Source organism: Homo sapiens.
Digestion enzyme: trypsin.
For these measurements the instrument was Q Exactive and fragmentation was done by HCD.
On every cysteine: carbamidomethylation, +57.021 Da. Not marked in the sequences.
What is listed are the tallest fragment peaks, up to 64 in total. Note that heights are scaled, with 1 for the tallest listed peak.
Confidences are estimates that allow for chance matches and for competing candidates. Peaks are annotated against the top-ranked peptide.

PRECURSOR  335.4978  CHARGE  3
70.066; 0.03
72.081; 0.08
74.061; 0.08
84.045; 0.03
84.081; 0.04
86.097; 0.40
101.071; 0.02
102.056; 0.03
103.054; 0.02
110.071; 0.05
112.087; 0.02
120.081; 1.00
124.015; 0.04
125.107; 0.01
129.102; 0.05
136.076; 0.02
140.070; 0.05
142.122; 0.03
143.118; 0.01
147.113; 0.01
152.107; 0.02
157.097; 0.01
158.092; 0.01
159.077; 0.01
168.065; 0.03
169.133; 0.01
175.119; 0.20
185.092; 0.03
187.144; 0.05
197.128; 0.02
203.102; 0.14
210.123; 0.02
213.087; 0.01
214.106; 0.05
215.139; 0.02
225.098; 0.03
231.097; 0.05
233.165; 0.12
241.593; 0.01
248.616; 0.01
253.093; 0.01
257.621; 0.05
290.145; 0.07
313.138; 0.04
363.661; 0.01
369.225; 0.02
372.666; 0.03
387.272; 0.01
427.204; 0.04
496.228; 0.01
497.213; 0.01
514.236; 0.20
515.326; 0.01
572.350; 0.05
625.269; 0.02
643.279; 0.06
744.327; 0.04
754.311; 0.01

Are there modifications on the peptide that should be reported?
No.

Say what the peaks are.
{"175.119": "y1 +R", "290.145": "y2 +D", "427.204": "y3 +H", "214.106": "y3++", "514.236": "y4 +S", "257.621": "y4++", "643.279": "y5 +E", "744.327": "y6 +T", "372.666": "y6++", "158.092": "y1-NH3", "496.228": "y4-H2O", "497.213": "y4-NH3", "248.616": "y4-H2O++", "625.269": "y5-H2O", "313.138": "y5-H2O++", "363.661": "y6-H2O++", "233.165": "a2", "187.144": "internal LT-CO", "197.128": "internal LT-H2O", "203.102": "internal TE-CO", "213.087": "internal TE-H2O", "215.139": "internal LT", "225.098": "internal SH", "231.097": "internal TE", "253.093": "internal HD", "74.061": "imm. T", "84.045": "imm. E-H2O", "86.097": "imm. L/I", "102.056": "imm. E", "110.071": "imm. H", "112.087": "imm. R-NH3", "120.081": "imm. F"}

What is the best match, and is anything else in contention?
FLTESHDR - very strong, 99%